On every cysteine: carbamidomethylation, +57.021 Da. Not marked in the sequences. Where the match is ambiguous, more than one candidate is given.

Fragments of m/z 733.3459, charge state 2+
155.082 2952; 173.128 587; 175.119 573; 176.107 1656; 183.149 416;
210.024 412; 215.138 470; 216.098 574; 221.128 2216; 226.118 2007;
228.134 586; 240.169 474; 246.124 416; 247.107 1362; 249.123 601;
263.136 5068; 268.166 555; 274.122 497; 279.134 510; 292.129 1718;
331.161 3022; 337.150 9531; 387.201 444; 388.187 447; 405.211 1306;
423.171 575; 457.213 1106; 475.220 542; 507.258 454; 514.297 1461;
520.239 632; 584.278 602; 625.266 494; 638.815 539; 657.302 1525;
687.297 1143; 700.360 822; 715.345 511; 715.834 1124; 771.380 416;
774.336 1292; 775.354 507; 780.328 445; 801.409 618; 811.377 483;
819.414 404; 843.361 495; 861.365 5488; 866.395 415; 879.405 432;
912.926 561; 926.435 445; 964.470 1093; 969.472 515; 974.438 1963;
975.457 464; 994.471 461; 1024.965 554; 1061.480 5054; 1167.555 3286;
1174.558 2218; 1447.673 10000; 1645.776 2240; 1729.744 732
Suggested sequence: QYLSLSSGCWHK [very strong]
Modifications: only the fixed ones | Error: -3.2 ppm | Matched intensity: 25% | Backbone bonds with an ion: 6 of 11 | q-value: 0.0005 | From protein: Metalloendopeptidase (NEMVEDRAFT_v1g63052, A7S1T1) | Location: 80-91 | Organism: Nematostella vectensis | Observed mass: 1464.677 Da | Stretches of unproven order: Q1-Y2, G8-K12
Assignments: b2-H2O 274.122, b2 292.129, b3-H2O 387.201, b3-NH3 388.187, b3 405.211, b4-NH3 475.220, y5 687.297, y6 774.336, y7-H2O 843.361, y7 861.365, y8 974.438, y9 1061.480, y10 1174.558

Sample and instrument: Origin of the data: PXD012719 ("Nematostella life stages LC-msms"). Sample: Nematostella vectensis. The peptides come from proteins digested with trypsin. Measured on Q Exactive. Fragments with a clear isotope pattern were recalculated as singly charged ions.